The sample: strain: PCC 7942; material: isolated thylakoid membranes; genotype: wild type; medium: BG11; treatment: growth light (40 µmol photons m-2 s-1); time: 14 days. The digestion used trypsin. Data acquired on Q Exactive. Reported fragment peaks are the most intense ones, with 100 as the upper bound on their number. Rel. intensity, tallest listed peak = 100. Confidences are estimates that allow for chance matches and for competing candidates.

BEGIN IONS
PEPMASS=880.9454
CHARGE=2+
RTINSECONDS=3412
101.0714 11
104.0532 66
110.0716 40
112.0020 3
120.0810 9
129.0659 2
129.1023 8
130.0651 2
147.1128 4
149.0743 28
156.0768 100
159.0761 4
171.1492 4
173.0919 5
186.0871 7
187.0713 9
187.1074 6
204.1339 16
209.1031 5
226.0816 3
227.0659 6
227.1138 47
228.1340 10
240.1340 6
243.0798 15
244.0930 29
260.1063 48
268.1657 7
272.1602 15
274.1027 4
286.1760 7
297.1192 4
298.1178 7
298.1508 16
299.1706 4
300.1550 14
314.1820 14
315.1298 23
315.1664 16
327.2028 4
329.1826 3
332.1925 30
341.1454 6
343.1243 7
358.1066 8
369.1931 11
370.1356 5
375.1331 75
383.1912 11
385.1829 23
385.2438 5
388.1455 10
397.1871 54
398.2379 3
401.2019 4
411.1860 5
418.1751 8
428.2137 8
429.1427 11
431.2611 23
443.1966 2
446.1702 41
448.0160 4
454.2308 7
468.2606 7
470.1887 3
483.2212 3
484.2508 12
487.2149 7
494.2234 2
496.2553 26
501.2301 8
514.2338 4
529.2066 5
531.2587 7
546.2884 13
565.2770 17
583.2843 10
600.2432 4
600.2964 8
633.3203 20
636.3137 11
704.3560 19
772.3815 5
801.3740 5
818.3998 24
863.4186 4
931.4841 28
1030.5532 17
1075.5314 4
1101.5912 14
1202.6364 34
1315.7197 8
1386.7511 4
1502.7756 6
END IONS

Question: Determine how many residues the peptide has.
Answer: Length: 17 residues.

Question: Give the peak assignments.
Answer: 147.1128 (y1 +K), 204.1339 (y2 +G), 332.1925 (y3 +Q), 431.2611 (y4 +V), 546.2884 (y5 +D), 633.3203 (y6 +S), 704.3560 (y7 +A), 818.3998 (y8 +N), 931.4841 (y9 +I), 1030.5532 (y10 +V), 1101.5912 (y11 +A), 1202.6364 (y12 +T), 1315.7197 (y13 +I), 1386.7511 (y14 +A), 260.1063 (b2 +MQ), 375.1331 (b3 +D), 446.1702 (b4 +A), 129.1023 (y1-H2O), 187.1074 (y2-NH3), 314.1820 (y3-H2O), 315.1664 (y3-NH3), 801.3740 (y8-NH3), 243.0798 (b2-NH3), 358.1066 (b3-NH3), 429.1427 (b4-NH3), 418.1751 (a4), 159.0761 (internal-AS), 173.0919 (internal-TA), 186.0871 (internal-NA), 187.0713 (internal-DA), 228.1340 (internal-IN), 244.0930 (internal-QD), 268.1657 (internal-AIT-H2O), 272.1602 (internal-TAV), 274.1027 (internal-ASD), 286.1760 (internal-AIT), 299.1706 (internal-INA), 300.1550 (internal-DAI), 315.1298 (internal-QDA), 327.2028 (internal-VIN), 385.2438 (internal-ITAV), 388.1455 (internal-NASD), 398.2379 (internal-AVIN), 401.2019 (internal-DAIT), 428.2137 (internal-QDAI), 101.0714 (imm Q), 104.0532 (imm M)

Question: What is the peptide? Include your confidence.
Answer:
1. MQDAITAVINASDVQGK | high, 99%

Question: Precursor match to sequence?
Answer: theoretical_mz=880.9460; error=-0.7 ppm.

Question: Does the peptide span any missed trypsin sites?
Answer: Zero missed sites.

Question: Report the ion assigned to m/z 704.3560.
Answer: m/z 704.3560, ion y7, the last 7 residues (ASDVQGK), charge 1+.